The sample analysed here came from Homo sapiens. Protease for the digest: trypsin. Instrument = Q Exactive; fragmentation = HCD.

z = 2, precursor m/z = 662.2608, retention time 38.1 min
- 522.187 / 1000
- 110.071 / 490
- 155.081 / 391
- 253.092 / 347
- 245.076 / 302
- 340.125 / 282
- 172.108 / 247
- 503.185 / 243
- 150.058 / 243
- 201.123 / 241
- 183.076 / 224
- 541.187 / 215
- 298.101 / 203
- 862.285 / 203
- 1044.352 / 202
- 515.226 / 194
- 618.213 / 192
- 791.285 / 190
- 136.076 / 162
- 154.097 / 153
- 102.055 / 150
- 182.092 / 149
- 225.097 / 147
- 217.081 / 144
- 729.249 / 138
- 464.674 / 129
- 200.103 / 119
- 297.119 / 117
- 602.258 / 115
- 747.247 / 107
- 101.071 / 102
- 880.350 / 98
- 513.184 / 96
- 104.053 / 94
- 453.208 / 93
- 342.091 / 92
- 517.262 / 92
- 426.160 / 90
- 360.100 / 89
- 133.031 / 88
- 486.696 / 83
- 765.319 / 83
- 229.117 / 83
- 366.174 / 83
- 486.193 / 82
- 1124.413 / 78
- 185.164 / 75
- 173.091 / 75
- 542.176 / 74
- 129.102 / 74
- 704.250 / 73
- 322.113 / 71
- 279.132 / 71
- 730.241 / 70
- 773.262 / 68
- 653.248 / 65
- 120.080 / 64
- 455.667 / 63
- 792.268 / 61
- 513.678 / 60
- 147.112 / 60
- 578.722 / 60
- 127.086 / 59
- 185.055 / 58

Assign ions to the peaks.
150.06 is y1 +M; 515.23 is y4 +HDL; 602.26 is y5 +S; 765.32 is y6 +Y; 880.35 is y7 +D; 1124.41 is y9 +DE; 200.10 is b2 +QA; 182.09 is b2-H2O; 183.08 is b2-NH3; 297.12 is b3-H2O; 298.10 is b3-NH3; 426.16 is b4-H2O; 541.19 is b5-H2O; 542.18 is b5-NH3; 704.25 is b6-H2O; 791.29 is b7-H2O; 792.27 is b7-NH3; 464.67 is b8-H2O++; 1044.35 is b9-NH3; 522.19 is b9-H2O++; 578.72 is b10-H2O++; 101.07 is a1; 172.11 is a2; 653.25 is prec-H2O++; 201.12 is internal DL-CO; 217.08 is internal DE-CO; 225.10 is internal SH; 229.12 is internal DL; 245.08 is internal DE; 253.09 is internal HD; 322.11 is internal SHD-H2O; 340.13 is internal SHD; 342.09 is internal DED-H2O; 360.10 is internal DED; 366.17 is internal HDL; 453.21 is internal SHDL; 503.19 is internal DYSH; 102.06 is Imm-E; 104.05 is Imm-M; 110.07 is Imm-H; 136.08 is Imm-Y

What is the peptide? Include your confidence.
QADEDYSHDLM
Conf.: almost certain, 99%

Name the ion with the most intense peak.
That peak, m/z 522.187, is b9-H2O++: the first 9 residues (QADEDYSHD), charge 2+ after loss of water.

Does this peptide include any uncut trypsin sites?
Missed sites: 0.